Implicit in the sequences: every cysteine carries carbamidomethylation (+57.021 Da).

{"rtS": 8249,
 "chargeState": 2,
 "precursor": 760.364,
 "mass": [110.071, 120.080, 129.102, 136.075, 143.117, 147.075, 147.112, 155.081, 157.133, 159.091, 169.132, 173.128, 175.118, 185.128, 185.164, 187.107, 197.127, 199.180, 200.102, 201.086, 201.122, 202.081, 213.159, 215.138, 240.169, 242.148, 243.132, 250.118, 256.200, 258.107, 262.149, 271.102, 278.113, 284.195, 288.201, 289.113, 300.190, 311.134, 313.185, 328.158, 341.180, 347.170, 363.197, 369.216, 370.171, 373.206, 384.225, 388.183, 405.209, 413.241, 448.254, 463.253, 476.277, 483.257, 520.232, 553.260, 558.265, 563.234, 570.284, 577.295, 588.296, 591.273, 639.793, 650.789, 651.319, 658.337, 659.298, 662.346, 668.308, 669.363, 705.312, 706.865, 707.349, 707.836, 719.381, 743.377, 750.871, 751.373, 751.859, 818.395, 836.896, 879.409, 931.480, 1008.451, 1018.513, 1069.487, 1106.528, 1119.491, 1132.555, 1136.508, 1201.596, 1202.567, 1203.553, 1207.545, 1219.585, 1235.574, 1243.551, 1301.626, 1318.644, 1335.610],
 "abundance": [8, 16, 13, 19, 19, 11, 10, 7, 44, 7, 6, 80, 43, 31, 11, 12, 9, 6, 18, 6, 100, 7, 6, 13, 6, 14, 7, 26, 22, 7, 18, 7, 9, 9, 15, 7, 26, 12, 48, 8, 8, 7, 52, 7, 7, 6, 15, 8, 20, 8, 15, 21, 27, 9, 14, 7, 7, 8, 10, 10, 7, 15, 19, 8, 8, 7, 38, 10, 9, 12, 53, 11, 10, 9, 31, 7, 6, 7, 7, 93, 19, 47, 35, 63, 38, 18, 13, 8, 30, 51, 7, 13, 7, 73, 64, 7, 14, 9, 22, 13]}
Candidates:
- ALQAQECGWITSR - secure, 99%
Chemical formula: C64H102N20O21S
Calculated monoisotopic mass: 1518.7249 Da
Explained intensity: 33%
Cleavages seen: 10 of 12
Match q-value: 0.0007
Observed mass: 1518.713 Da
Cleavage: one end was not made by the enzyme
Peak identities: a2 at 157.133, W immonium at 159.091, y1 at 175.118, b2 at 185.128, y2 at 262.149, b3 at 313.185, int QAQ at 328.158, y3 at 363.197, b4 at 384.225, y4 at 476.277, y11-18^2 at 659.298, y11^2 at 668.308, y6 at 719.381, prec-17^2 at 751.859, y7 at 879.409, y8 at 1008.451, y9-17 at 1119.491, y9 at 1136.508, y10 at 1207.545, y11 at 1335.610

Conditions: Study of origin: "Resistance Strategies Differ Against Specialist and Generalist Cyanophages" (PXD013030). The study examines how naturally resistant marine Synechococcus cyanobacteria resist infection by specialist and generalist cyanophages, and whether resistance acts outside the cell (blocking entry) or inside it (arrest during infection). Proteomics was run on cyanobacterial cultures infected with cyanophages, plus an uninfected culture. Experimental condition: organism: Synechococcus; treatment: cyanophage infection. The proteins were cleaved with trypsin. Fragmentation: HCD; instrument: Q Exactive.